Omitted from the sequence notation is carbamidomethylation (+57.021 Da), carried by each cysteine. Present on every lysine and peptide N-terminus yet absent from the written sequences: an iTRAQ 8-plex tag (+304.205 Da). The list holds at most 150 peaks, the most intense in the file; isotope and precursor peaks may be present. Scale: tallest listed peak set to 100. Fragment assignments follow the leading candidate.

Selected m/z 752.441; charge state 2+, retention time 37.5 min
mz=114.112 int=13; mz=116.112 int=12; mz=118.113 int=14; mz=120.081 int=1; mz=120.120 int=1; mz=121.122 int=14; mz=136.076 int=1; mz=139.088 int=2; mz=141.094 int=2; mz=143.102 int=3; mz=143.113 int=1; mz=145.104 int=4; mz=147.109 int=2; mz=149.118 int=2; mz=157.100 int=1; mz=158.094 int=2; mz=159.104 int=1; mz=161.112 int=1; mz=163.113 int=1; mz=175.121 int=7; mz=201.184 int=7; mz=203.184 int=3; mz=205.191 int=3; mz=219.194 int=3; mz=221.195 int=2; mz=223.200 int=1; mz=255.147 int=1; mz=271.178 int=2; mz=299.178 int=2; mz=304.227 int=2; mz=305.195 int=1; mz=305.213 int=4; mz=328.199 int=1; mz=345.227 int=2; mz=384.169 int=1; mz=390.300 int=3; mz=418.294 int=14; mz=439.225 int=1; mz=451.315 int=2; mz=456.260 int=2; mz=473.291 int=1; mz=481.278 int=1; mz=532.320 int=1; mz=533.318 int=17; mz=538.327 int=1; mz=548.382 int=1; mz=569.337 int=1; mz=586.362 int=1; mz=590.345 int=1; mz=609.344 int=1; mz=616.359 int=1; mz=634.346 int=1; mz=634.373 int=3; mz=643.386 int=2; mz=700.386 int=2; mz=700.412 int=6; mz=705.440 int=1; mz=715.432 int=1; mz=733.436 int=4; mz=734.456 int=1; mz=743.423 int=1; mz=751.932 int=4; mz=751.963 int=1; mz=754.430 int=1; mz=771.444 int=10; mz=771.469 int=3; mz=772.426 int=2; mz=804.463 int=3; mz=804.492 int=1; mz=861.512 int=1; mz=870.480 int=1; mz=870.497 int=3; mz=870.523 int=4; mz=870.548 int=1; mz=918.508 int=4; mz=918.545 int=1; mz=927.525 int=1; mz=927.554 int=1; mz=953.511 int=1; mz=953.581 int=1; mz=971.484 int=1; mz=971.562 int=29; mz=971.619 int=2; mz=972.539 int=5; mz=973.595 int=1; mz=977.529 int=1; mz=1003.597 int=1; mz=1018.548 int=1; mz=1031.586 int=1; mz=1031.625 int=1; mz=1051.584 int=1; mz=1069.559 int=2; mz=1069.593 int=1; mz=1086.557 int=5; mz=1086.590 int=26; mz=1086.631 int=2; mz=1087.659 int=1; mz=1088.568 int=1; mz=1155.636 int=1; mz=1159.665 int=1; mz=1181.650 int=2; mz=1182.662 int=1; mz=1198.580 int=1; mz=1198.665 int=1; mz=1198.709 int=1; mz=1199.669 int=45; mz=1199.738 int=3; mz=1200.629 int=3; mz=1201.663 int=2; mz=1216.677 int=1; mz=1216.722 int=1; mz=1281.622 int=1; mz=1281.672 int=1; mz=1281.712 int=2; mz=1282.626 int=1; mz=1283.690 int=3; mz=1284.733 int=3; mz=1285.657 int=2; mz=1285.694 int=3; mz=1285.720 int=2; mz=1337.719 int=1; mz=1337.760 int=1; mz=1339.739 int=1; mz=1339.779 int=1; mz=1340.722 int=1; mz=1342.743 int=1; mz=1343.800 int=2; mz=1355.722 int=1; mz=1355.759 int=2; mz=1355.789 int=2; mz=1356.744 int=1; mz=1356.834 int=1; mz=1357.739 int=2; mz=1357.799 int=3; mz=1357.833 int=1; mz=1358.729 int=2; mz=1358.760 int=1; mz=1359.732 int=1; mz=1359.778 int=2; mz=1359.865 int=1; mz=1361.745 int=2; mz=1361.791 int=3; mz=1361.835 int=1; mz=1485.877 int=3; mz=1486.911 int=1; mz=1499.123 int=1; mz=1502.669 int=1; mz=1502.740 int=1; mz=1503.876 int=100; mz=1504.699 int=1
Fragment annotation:
ion	m/z
y1	175.121
y3	345.227
y4	473.291
y5	586.362
y6	643.386
y7	700.412
y8	771.444
y9	870.523
y10	971.562
y11	1086.590
b1	418.294
b2	533.318
b3	634.373
b4	733.436
b5	804.463
b6	861.512
b7	918.508
b8	1031.586
b9	1159.665
b10	1216.677
y1-NH3	158.094
y2-NH3	271.178
y3-NH3	328.199
y4-NH3	456.260
y5-NH3	569.337
y8-NH3	754.430
y11-NH3	1069.559
b3-H2O	616.359
b4-H2O	715.432
b10-H2O	1198.665
b10-NH3	1199.669
a1	390.300
a4	705.440
precursor-H2O++	743.423
precursor	1503.876
cleaved tag	305.213
reporter ion	114.112
reporter ion	116.112
reporter ion	118.113
reporter ion	120.120
reporter ion	121.122
Proposed peptide: LDTVAGGLQGLR
Match confidence: high, 99%
Modified residues: only the fixed ones
Chemical formula: C58[13C]7H114N19[15N]O20
From protein: Elastin microfibril interfacer 1 (EMILIN1, A0ABI7XES5)
Position in protein: 743-754
Taxon: Felis catus
Observed mass: 1502.867 Da
Residues the ladder does not order: none

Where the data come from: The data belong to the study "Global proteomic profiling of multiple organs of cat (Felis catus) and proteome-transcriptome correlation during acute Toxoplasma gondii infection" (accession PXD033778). The sample material stems from Felis catus. Sample conditions: time: 7 days post-infection. Proteins were proteolysed with trypsin. Acquisition was done on TripleTOF 5600.